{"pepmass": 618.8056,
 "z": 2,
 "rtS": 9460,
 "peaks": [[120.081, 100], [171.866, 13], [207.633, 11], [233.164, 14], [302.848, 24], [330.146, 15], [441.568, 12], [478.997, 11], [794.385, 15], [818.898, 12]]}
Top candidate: [-17.0265]-QAFLDFFHTK 0.60
Interpreted peaks: F immonium at 120.081, b3 at 330.146, y6 at 794.385

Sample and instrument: Species in the dataset: Candida albicans and Proteus mirabilis HI4320. Sample details: strain: HI4320; medium: KBM cell culture medium; treatment: none (unconditioned medium); time: 5 h. The proteins had been digested by trypsin. Spectrometer: Q Exactive HF.